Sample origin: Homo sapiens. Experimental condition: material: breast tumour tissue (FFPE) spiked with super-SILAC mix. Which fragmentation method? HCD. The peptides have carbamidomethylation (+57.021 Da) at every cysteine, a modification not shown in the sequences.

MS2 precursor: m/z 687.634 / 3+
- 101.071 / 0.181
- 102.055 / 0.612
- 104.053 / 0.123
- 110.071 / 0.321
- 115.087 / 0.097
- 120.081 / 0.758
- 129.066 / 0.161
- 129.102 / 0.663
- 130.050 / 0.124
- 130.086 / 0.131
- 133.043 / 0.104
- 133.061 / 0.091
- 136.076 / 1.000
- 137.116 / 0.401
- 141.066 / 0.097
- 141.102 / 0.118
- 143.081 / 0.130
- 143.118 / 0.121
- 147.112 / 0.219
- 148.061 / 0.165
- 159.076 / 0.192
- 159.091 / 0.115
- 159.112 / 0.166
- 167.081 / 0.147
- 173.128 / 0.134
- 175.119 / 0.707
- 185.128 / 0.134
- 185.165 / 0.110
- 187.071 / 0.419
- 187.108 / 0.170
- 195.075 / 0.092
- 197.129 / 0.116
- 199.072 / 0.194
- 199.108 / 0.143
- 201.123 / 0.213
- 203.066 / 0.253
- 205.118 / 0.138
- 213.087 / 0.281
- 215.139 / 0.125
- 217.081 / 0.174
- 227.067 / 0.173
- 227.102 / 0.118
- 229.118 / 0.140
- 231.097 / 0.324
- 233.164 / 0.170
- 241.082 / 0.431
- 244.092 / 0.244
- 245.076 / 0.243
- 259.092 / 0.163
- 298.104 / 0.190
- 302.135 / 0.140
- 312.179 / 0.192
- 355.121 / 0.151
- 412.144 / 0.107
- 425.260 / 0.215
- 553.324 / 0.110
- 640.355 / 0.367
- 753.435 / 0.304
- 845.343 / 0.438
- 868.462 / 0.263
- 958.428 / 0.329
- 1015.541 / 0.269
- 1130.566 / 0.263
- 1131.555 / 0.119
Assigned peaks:
175.12 y1
312.18 y2
425.26 y3
553.32 y4
640.36 y5
753.44 y6
868.46 y7
1015.54 y8
1130.57 y9
259.09 b2
241.08 b2-H2O
298.10 b3-H2O
355.12 b4-H2O
412.14 b5-H2O
102.06 a1
231.10 a2
244.09 EGG internal
101.07 immonium Q
110.07 immonium H
120.08 immonium F
Interpretation: EEGGGEEDQDFDLSQLHR (prob. 0.99)
Modified residues: none
Chemical formula: C84H125N25O36
Calculated mass: 2059.8719 Da
Intensity explained: 41%
Bond coverage: 10 of 17
From protein: Cadherin-1 (CDH1, P12830)
Taxon: Homo sapiens
Order taken from the database: G3-Q9